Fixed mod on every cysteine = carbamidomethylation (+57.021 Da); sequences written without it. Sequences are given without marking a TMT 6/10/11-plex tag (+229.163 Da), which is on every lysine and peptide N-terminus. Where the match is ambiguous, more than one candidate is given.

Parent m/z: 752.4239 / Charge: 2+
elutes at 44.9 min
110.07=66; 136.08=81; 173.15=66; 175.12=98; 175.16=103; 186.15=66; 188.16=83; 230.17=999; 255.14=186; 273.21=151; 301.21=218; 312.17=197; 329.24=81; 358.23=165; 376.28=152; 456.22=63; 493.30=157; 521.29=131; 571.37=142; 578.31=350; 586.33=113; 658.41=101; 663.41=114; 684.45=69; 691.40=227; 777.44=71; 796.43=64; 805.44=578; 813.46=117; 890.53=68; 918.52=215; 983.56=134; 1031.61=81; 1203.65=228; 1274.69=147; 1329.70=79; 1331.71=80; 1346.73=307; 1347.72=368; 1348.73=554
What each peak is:
175.12  y1 +R
586.33  y6
813.46  y8 +NI
983.56  y10 +GI
1203.65  y12 +GY
301.21  b1 +A
358.23  b2 +G
521.29  b3 +Y
578.31  b4 +G
691.40  b5 +I
805.44  b6 +N
918.52  b7 +I
1031.61  b8 +L
255.14  y2-NH3
312.17  y3-NH3
456.22  y5-NH3
796.43  y8-NH3
273.21  a1
493.30  a3
663.41  a5
777.44  a6
890.53  a7
136.08  imm(Y)
230.17  intact tag
Plausible peptides:
1. AGYGINILGSGPR - almost certain
Modified residues: only the fixed ones
Precursor mass error: -5.0 ppm
Backbone bonds with an ion: 9 of 12
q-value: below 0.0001
Organism: Danio rerio
Neutral mass: 1502.833 Da

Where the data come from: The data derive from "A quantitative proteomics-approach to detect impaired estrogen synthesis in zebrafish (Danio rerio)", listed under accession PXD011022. Origin (species): Danio rerio. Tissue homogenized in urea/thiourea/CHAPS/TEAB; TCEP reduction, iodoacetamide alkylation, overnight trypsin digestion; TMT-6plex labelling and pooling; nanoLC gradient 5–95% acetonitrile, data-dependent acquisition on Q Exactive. Sample conditions: material: testis; time: 21 days exposure. The proteins were cleaved with trypsin. For these measurements the instrument was Q Exactive.